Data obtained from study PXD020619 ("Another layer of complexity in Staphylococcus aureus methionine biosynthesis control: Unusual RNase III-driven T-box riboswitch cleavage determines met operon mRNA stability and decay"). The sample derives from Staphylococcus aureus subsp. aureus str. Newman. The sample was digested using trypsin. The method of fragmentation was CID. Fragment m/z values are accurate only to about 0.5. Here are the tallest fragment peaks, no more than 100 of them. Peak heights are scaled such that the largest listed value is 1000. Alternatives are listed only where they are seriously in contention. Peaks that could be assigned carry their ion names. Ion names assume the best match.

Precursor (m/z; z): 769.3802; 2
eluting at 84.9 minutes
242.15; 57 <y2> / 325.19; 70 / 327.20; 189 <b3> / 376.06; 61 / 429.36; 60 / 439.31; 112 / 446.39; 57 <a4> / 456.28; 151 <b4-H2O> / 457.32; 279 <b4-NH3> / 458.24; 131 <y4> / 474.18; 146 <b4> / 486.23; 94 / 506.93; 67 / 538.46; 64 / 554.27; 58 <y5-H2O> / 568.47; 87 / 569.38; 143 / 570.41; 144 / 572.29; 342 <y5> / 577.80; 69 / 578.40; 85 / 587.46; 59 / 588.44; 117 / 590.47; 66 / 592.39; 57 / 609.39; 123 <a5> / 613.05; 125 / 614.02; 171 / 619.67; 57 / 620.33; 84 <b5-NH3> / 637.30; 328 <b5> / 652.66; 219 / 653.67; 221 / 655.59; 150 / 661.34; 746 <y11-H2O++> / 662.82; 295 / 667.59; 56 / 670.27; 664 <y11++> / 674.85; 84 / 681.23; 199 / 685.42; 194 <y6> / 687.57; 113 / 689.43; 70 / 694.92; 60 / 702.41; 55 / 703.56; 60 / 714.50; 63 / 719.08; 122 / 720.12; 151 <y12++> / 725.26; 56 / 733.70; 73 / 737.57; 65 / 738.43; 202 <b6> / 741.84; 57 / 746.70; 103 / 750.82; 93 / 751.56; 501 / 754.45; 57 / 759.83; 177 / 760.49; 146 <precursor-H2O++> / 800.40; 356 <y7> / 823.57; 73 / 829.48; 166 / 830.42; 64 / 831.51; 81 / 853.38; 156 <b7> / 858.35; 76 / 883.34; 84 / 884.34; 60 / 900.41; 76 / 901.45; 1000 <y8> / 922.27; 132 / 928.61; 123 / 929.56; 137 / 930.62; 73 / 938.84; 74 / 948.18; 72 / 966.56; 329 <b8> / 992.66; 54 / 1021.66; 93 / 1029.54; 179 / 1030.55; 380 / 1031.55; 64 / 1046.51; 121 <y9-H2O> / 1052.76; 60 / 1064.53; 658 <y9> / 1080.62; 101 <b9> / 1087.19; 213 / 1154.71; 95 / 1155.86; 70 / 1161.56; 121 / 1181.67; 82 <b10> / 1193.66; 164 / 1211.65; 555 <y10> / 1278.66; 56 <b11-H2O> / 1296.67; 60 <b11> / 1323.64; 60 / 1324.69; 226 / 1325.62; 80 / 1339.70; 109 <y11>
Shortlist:
1) VVQFYTDLNTDGR[Label:13C(6)15N(4)] (confidence 99%)
Elemental formula: C61[13C]6H102N14[15N]4O23 | Monoisotopic mass: 1536.7448 Da | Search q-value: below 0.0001 | Taxon: Staphylococcus aureus | Residues whose order the peaks leave open: G12-R13